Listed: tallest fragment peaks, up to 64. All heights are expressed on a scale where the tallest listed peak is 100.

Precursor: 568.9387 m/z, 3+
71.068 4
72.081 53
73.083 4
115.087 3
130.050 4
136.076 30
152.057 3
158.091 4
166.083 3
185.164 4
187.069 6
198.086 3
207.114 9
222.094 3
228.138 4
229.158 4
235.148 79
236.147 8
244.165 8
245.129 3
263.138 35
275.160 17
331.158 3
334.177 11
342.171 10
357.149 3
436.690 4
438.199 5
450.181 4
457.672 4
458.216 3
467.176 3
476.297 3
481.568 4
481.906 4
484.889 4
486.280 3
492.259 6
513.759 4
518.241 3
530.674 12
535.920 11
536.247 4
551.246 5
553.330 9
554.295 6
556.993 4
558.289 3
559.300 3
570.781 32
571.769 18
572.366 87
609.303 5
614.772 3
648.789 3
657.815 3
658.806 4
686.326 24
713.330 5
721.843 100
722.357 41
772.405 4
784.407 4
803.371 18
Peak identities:
y2 +PK 244.165
y11²⁺ 657.815
y12²⁺ +G 686.326
y13²⁺ +A 721.843
y14²⁺ +Y 803.371
y14³⁺ 535.920
b2 +VY 263.138
b3 +A 334.177
y5-NH3 554.295
y9-NH3²⁺ 536.247
y13-NH3²⁺ 713.330
b2-H2O 245.129
a2 235.148
immonium V 72.081
immonium Y 136.076
immonium V isotope 73.083
Sequences that fit:
#1 VYAGPEHDHQAQQPK | 90%
Molecular formula: C74H109N23O24; Calculated mass: 1703.8016 Da; Explained intensity: 50%; Backbone bonds with an ion: 5 of 14; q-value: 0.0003; Order not shown by the fragments: P5-Q13, P14-K15

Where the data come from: The material is from Methylotuvimicrobium alcaliphilum 20Z. Sample details: material: cells; medium: Pi medium with methane. For digestion, trypsin was used. Which instrument? 6550 iFunnel Q-TOF LC/MS.